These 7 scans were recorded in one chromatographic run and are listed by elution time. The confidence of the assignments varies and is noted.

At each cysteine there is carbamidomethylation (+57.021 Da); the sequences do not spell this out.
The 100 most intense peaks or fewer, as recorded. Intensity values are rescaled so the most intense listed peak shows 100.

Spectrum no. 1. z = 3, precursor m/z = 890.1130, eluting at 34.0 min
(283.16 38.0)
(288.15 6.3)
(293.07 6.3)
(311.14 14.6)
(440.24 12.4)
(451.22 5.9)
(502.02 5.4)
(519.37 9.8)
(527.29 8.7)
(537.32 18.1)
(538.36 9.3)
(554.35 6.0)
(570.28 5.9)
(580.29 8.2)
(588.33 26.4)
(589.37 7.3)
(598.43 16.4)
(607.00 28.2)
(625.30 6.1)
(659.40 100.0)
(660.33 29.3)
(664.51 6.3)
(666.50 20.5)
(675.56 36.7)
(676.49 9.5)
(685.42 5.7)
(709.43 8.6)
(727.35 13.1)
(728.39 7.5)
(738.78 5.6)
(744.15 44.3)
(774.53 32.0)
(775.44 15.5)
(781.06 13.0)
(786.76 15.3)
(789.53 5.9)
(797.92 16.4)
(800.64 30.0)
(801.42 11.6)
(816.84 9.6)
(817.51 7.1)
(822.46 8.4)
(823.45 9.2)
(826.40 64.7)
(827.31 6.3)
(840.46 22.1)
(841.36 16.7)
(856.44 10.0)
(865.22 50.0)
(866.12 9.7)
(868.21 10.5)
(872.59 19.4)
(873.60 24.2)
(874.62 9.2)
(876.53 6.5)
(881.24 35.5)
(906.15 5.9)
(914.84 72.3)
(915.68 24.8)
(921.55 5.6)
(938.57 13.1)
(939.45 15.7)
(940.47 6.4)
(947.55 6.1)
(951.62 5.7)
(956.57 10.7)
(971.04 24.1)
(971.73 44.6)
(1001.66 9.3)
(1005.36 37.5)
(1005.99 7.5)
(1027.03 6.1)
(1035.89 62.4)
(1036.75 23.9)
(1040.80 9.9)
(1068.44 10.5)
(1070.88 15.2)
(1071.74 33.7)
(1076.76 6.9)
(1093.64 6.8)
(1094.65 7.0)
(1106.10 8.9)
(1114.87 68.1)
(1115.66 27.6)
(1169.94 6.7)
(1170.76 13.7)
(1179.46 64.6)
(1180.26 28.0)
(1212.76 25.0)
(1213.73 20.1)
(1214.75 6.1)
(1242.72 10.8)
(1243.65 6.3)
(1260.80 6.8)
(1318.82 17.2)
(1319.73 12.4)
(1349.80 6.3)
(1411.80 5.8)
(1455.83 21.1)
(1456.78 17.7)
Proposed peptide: FYESAEIVELHHPNKVDAPSGTAR selected as M+1
Reliability: confident
Identified fragments: y7 (659.40) | y17++ (914.84) | y21++ (1114.87) | y22++ (1179.46) | y19++ (1035.89) | y16++ (865.22) | y14++ (744.15) | a2 (283.16) | b17++ (1005.36) | y13++ (675.56) | y8 (774.53) | y15++ (800.64) | y7 13C (660.33) | y12++ (607.00) | y11 (1115.66) | y6 (588.33) | y12 (1212.76) | y9 (873.60) | y18++ (971.04) | b7 (840.46) | b12 (1455.83) | y13-H2O++ (666.50) | y12 13C (1213.73) | b12 13C (1456.78) | b11 (1318.82) | b8 (939.45) | y8 13C (775.44) | y22+++ (786.76) | b2 (311.14) | b6 (727.35) | b16-H2O++ (938.57) | b11 13C (1319.73) | b3 (440.24) | b9 (1068.44) | b18++ (1040.80) | y10 (1001.66) | y9 13C (874.62) | b4 (527.29) | b6-H2O (709.43) | b7-H2O (822.46) | b5-H2O (580.29) | y6 13C (589.37) | y23++ (1260.80) | b8 13C (940.47) | y13 (1349.80) | b16++ (947.55) | b8-H2O (921.55)

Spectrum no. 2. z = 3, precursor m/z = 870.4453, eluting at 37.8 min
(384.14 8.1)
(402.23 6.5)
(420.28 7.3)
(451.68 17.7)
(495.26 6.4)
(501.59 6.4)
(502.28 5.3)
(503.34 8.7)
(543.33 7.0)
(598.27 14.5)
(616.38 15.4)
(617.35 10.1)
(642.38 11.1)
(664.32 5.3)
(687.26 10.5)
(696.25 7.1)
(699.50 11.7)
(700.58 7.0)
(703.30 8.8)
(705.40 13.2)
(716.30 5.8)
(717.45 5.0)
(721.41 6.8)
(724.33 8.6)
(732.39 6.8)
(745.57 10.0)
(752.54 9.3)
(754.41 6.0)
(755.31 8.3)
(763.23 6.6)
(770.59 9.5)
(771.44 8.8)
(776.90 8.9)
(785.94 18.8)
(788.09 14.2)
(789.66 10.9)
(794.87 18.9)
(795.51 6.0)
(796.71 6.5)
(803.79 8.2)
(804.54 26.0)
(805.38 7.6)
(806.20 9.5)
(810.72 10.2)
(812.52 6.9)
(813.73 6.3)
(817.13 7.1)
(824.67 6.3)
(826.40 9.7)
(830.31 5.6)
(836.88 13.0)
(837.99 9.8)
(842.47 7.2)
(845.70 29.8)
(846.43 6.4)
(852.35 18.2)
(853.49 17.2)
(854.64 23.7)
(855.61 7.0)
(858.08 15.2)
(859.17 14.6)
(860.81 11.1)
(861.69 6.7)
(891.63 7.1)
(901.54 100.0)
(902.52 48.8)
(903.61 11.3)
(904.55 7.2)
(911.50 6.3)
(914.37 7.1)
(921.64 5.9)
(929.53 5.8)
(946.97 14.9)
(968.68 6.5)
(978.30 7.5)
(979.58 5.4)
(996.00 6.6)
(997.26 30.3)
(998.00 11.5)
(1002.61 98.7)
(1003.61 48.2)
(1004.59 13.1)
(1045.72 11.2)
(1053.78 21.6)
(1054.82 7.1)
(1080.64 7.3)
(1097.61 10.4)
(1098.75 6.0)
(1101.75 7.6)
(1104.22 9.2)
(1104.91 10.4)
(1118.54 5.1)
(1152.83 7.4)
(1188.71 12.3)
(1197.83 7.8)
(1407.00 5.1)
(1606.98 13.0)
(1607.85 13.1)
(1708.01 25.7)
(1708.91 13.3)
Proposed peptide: GGTSVTLTASSTNDKSVTPTSLEQAR selected as M+1
Reliability: possible
Runners-up: GGTSVTLTASSTN[+0.9840]DKSVTPTSLEQAR - possible; GGTSVTLTASSTNDKSVTPTSLEQ[+0.9840]AR - unlikely
Identified fragments for the leading candidate: y8 (901.54) | y9 (1002.61) | y8 13C (902.52) | y9 13C (1003.61) | y19++ or b21++ (997.26) | y7 (804.54) | b18 (1708.01) | b18++ (854.64) | y20++ or b22++ (1053.78) | y5 or b7 (616.38) | y18++ (946.97) | b18 13C (1708.91) | b17 13C (1607.85) | b17 (1606.98) | y11 (1188.71) | b8-H2O (699.50) | b16-H2O++ (745.57) | y21++ (1104.22) | y6 (703.30) | y4 or b6 (503.34) | y7 13C (805.38) | y10 (1101.75) | b8-H2O 13C (700.58) | b5 (402.23) | b16++ (754.41) | b8 (717.45)

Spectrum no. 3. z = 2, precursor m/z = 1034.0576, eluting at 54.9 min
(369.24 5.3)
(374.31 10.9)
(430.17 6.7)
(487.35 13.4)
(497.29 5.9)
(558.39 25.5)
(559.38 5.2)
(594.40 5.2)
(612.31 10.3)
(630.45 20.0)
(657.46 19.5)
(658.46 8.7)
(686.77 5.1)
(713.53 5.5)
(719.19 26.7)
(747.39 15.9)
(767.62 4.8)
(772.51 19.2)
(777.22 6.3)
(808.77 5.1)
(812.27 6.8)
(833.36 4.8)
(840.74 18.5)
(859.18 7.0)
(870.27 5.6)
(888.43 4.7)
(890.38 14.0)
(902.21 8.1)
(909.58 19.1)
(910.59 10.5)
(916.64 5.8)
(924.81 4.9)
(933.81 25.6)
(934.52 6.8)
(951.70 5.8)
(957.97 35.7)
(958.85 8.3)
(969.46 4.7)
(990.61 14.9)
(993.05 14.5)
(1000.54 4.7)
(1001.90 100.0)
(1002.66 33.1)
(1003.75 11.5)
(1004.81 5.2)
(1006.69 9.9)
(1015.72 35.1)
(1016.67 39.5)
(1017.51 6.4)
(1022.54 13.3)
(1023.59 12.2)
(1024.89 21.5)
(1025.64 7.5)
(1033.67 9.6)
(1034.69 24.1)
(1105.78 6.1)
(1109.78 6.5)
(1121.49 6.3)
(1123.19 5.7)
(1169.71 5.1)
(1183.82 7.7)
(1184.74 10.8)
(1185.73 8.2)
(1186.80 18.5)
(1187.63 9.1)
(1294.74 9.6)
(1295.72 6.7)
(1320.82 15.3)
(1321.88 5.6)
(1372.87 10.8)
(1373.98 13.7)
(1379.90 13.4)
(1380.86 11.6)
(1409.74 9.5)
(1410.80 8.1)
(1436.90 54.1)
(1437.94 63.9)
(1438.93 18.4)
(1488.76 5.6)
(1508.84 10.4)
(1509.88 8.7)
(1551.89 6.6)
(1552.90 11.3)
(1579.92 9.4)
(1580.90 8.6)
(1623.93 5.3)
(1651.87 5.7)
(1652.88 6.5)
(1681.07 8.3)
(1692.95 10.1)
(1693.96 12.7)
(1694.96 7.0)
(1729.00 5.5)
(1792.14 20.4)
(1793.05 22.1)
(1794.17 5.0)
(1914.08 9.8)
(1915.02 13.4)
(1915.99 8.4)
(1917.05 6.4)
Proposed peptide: SLSVGADGPLM[+15.9949]LHDVALVQK selected as M+1
Reliability: confident
Identified fragments: y13 (1436.90) | y13++ (719.19) | y18++ (933.81) | y5 (558.39) | b18 13C (1793.05) | precursor-H2O++ (1024.89) | b18 (1792.14) | b7 (630.45) | y6 (657.46) | y7 (772.51) | y8 (909.58) | y16++ (840.74) | y12 (1379.90) | y4 (487.35) | y9 (1022.54) | b17 13C (1693.96) | y12 13C (1380.86) | y3 (374.31) | y8 13C (910.59) | b15 (1508.84) | b7-H2O (612.31) | b17 (1692.95) | b13 (1294.74) | b14 (1409.74) | b16 (1579.92) | y6 13C (658.46) | b15 13C (1509.88) | b16 13C (1580.90) | b14 13C (1410.80) | b13 13C (1295.72) | y14 (1551.89) | b6-H2O (497.29) | b4-H2O (369.24) | y5 13C (559.38) | y10 (1169.71)

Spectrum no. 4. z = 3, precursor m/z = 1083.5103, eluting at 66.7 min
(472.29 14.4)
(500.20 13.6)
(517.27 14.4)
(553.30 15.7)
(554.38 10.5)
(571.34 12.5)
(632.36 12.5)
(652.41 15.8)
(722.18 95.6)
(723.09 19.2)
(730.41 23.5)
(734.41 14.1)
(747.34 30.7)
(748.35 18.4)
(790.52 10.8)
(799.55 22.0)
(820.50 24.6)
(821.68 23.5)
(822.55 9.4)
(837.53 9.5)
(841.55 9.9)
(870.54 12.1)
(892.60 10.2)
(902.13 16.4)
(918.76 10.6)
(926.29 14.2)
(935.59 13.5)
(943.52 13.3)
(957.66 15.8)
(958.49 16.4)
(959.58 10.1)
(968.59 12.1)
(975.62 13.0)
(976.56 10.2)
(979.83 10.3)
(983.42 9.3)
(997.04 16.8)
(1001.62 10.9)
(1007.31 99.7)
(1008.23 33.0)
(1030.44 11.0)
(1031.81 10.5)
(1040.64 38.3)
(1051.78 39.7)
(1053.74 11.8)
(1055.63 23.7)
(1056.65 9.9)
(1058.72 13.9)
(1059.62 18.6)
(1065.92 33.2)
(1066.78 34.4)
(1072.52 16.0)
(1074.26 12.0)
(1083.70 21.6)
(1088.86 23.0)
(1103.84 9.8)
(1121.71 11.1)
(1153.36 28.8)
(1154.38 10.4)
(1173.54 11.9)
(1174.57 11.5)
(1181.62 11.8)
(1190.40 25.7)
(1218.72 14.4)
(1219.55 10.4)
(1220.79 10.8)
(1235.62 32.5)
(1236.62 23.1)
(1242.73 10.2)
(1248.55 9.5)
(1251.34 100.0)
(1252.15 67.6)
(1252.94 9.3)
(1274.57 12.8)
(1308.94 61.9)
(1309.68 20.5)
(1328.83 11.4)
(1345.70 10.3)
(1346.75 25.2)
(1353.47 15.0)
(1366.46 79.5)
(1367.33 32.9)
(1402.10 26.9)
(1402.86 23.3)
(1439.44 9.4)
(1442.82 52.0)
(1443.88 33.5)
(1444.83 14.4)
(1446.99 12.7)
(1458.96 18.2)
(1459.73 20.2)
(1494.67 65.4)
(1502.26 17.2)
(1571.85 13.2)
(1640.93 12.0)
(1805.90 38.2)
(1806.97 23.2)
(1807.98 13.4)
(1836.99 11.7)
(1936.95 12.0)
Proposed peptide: FLANADDPVEYPLCAEPGDDTSAFVQHLR selected as M+1
Reliability: confident
Identified fragments: y22++ (1251.34) | y18++ (1007.31) | y13++ (722.18) | y24++ (1366.46) | y27++ (1494.67) | y23++ (1308.94) | y13 (1442.82) | y9-H2O (1040.64) | b16 (1805.90) | y13 13C (1443.88) | b11 (1235.62) | b7 (747.34) | y20++ (1153.36) | y25++ (1402.10) | b7-NH3 (730.41) | b16 13C (1806.97) | b11 13C (1236.62) | y19++ (1088.86) | y6 (799.55) | b7 13C (748.35) | y26++ (1458.96) | y16++ (902.13) | y17++ (958.49) | b10 (1072.52) | y8 (957.66) | y5 (652.41) | y4 (553.30) | b5 (517.27) | y9 (1058.72) | b9 (943.52) | y14 (1571.85) | b6 (632.36) | y7 (870.54) | y10 (1173.54) | y12 (1345.70)

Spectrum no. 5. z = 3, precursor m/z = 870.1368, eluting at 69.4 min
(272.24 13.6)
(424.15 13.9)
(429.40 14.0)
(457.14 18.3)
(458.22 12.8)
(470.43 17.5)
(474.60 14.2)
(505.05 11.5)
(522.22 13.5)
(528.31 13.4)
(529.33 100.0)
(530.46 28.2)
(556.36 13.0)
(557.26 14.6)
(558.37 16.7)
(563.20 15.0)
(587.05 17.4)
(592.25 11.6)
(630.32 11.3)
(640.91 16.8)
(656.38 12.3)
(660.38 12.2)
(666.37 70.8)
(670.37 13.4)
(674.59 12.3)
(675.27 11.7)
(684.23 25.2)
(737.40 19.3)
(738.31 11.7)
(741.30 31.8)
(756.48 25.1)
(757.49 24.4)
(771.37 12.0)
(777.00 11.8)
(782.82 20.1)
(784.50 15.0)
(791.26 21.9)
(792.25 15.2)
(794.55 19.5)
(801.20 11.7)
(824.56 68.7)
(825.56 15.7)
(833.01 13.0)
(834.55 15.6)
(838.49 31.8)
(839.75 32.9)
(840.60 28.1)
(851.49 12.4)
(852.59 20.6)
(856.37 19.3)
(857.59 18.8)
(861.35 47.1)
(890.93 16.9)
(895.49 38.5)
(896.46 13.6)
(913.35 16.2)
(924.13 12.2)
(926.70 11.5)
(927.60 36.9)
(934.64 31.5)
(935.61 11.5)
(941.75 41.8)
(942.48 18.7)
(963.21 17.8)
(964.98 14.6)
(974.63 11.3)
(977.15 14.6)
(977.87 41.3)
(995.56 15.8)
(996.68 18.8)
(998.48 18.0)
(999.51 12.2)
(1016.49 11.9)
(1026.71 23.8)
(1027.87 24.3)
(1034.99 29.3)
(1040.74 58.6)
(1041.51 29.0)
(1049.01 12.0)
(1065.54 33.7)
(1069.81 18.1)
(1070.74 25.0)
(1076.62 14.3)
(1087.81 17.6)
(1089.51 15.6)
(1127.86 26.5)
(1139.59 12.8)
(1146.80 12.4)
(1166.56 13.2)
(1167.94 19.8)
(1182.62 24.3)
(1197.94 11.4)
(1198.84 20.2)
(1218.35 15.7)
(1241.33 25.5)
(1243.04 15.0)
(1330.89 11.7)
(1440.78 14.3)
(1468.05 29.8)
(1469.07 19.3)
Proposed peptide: KLIN[+0.9840]AAESIVSDSLTGLASAHPGSIR
Reliability: likely
Identified fragments: y5 (529.33) | y6 (666.37) | y8 (824.56) | b21++ or b10 (1040.74) | b9 (941.75) | y9 (895.49) | b19-H2O++ (927.60) | y11 (1065.54) | b7 or y15++ (741.30) | y19++ (934.64) | y5 13C (530.46) | y23++ or b11 (1127.86) | y14++ or y21-H2O+++ (684.23) | y7 (737.40) | b4 (470.43) | y18++ (890.93) | y8 13C (825.56) | y17++ (834.55) | y9 13C (896.46) | y12 (1166.56) | b16++ (801.20) | y7 13C (738.31) | y10++ (505.05)

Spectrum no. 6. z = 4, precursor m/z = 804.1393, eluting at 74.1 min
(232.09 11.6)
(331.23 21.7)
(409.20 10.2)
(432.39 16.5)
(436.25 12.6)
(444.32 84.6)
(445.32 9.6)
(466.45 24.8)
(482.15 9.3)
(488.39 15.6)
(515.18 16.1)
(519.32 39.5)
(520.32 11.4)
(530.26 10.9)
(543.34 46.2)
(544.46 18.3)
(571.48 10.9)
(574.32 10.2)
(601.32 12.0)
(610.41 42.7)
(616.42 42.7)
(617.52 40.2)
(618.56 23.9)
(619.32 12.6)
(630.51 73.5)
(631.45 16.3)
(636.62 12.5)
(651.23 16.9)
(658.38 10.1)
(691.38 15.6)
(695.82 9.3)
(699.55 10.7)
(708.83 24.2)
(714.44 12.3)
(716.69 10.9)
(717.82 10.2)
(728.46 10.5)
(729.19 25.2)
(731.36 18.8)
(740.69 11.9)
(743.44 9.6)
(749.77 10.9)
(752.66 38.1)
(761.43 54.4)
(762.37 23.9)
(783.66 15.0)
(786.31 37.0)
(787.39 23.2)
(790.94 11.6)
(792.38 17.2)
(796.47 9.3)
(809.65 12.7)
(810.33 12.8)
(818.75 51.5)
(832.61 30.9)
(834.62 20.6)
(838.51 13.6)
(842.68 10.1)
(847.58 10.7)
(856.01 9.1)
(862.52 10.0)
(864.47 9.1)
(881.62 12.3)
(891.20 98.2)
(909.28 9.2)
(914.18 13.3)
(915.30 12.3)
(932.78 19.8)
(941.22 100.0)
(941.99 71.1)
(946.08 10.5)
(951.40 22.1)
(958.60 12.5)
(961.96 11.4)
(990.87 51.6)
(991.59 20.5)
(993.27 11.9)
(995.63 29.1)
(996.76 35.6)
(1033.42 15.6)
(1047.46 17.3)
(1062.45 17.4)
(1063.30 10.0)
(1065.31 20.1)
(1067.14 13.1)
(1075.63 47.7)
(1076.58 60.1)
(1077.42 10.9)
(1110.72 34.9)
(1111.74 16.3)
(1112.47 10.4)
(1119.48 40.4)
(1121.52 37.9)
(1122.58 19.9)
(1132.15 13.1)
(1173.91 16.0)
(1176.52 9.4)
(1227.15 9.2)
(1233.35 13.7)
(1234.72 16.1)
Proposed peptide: CRDSVMN[+0.9840]SIGIVTYLNDVIGHHN[+0.9840]GDLVGR
Reliability: likely
Runners-up: CR[+0.9840]DSVMNSIGIVTYLNDVIGHHN[+0.9840]GDLVGR - unlikely
Identified fragments for the leading candidate: y17++ (941.22) | y4 (444.32) | b19++ (1076.58) | y18++ (990.87) | y20++ (1075.63) | y6 (616.42) | b4 (519.32) | y14++ (752.66) | b10 (1121.52) | b8 (951.40) | y3 (331.23) | b10 13C (1122.58) | y7 or b6-H2O (731.36) | y10 (1062.45) | b9-NH3 or y19++ (1047.46) | b11 (1234.72) | b21++ (1173.91) | y23++ or b22-H2O++ (1233.35) | y21++ (1132.15) | y7-NH3 (714.44) | b5-NH3 (601.32) | y2 (232.09) | b4 13C (520.32) | y10 13C (1063.30) | y4 13C (445.32) | b7 (864.47) | b15++ (856.01)

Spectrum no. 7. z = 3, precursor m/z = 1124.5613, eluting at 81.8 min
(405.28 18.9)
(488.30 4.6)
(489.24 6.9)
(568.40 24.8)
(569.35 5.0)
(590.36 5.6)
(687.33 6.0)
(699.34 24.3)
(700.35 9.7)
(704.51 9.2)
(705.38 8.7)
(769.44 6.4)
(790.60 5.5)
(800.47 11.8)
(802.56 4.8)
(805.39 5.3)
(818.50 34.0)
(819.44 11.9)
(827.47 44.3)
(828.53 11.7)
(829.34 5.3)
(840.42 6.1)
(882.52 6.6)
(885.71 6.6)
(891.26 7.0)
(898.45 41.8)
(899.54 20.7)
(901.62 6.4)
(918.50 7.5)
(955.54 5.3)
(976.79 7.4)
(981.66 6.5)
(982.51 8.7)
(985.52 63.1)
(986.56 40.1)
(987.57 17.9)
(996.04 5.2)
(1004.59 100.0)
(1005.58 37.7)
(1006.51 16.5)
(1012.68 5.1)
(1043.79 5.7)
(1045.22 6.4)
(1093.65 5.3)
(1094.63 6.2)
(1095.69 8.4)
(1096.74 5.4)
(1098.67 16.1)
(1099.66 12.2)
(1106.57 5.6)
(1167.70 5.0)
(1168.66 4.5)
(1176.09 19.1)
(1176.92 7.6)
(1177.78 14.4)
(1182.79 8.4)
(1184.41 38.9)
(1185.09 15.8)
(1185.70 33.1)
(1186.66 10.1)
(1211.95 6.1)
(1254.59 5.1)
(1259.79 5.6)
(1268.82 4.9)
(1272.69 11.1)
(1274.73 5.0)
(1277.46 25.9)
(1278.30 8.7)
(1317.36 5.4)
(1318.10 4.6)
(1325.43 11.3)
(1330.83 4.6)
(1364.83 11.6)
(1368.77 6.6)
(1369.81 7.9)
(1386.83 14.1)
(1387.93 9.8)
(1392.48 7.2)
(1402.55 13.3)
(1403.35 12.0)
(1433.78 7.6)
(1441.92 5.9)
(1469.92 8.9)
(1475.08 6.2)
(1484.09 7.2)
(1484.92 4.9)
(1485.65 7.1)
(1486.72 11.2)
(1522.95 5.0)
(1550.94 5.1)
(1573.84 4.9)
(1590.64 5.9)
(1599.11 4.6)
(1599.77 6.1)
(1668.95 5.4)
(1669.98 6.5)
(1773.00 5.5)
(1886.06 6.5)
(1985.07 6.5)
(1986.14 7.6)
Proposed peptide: EVFLTDLWPSAAEIAEIVNSSISAQMYTER selected as M+1
Reliability: confident
Identified fragments: b8 (1004.59) | y8 (985.52) | y6 (827.47) | y7 (898.45) | y8 13C (986.56) | y22++ (1184.41) | b8 13C (1005.58) | b7 (818.50) | y10 (1185.70) | y23++ (1277.46) | y4 (568.40) | y5 (699.34) | y7 13C (899.54) | y3 (405.28) | y9 (1098.67) | y12 (1386.83) | b26++ (1402.55) | y9 13C (1099.66) | b7 13C (819.44) | b7-H2O (800.47) | y6 13C (828.53) | y11 (1272.69) | y10 13C (1186.66) | y12 13C (1387.93) | y5 13C (700.35) | b18 13C (1986.14) | y13 (1485.65) | b4 (489.24) | y12-H2O (1368.77) | b18 (1985.07) | b17 (1886.06) | b6-H2O (687.33) | b5 (590.36) | b11 (1259.79) | b16 (1773.00) | b20++ (1093.65) | y11-H2O (1254.59) | y10-H2O (1167.70) | y4 13C (569.35) | b12 (1330.83)

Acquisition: The biological material was derived from Cutibacterium granulosum DSM 20700. The protease here was trypsin. Instrument and fragmentation method: Orbitrap Fusion Lumos, CID. Low-resolution MS/MS; allow 0.5 m/z on fragment masses.